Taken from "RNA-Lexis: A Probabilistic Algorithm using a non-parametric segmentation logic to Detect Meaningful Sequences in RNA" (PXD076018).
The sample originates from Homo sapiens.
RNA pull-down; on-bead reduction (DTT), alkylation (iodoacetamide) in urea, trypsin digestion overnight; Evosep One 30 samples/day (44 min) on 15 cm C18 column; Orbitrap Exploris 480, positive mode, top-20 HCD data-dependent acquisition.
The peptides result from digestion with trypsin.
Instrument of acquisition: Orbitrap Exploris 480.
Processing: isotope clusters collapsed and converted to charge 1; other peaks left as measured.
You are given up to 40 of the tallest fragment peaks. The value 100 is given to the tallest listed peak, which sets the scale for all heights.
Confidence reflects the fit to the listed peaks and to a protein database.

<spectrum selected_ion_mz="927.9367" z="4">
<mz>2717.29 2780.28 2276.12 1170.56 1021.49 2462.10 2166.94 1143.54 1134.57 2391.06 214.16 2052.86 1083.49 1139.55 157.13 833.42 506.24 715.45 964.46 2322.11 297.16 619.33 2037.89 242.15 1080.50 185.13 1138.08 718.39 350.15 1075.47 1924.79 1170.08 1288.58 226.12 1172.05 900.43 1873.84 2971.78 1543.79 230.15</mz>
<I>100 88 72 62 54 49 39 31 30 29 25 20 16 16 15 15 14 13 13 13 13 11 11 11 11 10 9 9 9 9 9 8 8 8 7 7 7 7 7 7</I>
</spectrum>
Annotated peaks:
| m/z | ion |
|---|---|
| 506.24 | y4 |
| 619.33 | y5 +L |
| 718.39 | y6 +V |
| 833.42 | y7 +D |
| 964.46 | y8 +M |
| 1021.49 | y9 +G |
| 1134.57 | y10 +L |
| 242.15 | b2 +[Carbamidomethyl]-AI |
| 2052.86 | b17 |
| 1083.49 | b18 2+ +I |
| 2391.06 | b20 +PQ |
| 2462.10 | b21 +A |
| 214.16 | a2 |
| 297.16 | internal PQA |
Proposed peptide: [Carbamidomethyl]-AIVDC[Carbamidomethyl]GFEHPSEVQHEC[Carbamidomethyl]IPQAILGMDVLC[Carbamidomethyl]QAK, doubtful
Observed mass: 3707.718 Da